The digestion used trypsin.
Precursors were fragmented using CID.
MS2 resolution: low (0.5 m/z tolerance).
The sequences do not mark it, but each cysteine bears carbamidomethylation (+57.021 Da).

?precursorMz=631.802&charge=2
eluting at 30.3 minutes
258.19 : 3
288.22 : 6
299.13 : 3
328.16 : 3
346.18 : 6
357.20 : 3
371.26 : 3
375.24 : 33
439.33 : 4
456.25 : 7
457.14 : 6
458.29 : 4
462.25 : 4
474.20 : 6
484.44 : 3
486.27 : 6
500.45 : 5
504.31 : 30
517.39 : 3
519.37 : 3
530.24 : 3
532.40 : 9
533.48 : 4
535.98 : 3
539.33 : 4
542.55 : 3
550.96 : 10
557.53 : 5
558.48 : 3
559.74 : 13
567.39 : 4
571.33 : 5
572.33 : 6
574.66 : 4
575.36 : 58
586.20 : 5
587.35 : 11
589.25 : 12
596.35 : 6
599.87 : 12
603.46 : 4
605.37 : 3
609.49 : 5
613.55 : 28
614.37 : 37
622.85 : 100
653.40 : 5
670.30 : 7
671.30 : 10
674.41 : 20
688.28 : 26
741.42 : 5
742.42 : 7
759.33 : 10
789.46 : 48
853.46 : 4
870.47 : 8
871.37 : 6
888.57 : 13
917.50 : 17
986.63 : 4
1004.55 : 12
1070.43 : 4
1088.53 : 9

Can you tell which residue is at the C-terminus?
Arginine, i.e. R.

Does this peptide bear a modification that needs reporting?
Nope.

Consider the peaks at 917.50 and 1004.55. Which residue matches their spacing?
The two peaks differ by 87.05; this matches serine (S), residue mass 87.03.

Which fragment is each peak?
288.22 -> y2 | 328.16 -> b4-H2O | 346.18 -> b4 | 357.20 -> y3-H2O | 375.24 -> y3 | 456.25 -> b5-H2O | 474.20 -> b5 | 486.27 -> y4-H2O | 504.31 -> y4 | 550.96 -> y10-H2O++ | 559.74 -> y10++ | 571.33 -> b6-H2O | 575.36 -> y5 | 589.25 -> b6 | 603.46 -> y11++ | 622.85 -> precursor-H2O++ | 670.30 -> b7-H2O | 671.30 -> b7-NH3 | 674.41 -> y6 | 688.28 -> b7 | 741.42 -> b8-H2O | 742.42 -> b8-NH3 | 759.33 -> b8 | 789.46 -> y7 | 870.47 -> b9-H2O | 917.50 -> y8 | 1004.55 -> y9 | 1070.43 -> b11-H2O | 1088.53 -> b11

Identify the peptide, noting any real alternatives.
GSNSQDVAESIR
Reliability: very strong, 99%

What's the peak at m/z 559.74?
m/z 559.74 is y10++: the last 10 residues (NSQDVAESIR), charge 2+.